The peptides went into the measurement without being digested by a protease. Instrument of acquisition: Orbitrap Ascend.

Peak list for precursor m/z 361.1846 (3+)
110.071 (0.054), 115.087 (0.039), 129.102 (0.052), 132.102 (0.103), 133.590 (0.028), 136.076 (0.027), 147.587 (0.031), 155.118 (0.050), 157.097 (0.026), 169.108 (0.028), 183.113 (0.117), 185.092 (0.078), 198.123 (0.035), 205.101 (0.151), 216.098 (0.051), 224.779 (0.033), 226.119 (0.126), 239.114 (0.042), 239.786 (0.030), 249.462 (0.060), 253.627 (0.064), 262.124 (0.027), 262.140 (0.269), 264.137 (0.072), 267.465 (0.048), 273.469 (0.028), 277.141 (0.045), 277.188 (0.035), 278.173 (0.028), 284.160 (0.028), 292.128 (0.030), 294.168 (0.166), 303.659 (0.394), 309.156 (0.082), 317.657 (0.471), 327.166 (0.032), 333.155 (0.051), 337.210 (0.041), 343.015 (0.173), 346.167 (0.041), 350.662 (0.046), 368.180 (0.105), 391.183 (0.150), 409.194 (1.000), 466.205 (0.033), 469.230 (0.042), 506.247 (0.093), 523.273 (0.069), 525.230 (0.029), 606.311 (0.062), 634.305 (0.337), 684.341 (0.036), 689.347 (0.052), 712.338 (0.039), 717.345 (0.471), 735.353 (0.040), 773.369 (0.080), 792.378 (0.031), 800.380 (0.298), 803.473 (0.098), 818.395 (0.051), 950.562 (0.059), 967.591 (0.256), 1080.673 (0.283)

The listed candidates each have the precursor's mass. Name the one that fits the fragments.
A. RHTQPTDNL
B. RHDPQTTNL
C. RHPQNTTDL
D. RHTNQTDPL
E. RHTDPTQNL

RHDPQTTNL, listed as B. Count the b and y ions that match: 5 for A, 11 for B, 3 for C, 3 for D and 3 for E.

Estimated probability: 0.99
Ion assignments:
110.07 immonium H
132.10 y1
147.59 b2^2
198.12 internal PQ-CO
205.10 b3^2
216.10 internal TN
226.12 internal PQ
253.63 b4^2
277.14 b2-NH3
294.17 b2
309.16 internal PQT-H2O
317.66 b5^2
327.17 internal PQT
368.18 b6^2
391.18 b3-H2O
409.19 b3
506.25 b4
606.31 a5
634.31 b5
717.35 b6-H2O
735.35 b6
818.40 b7-H2O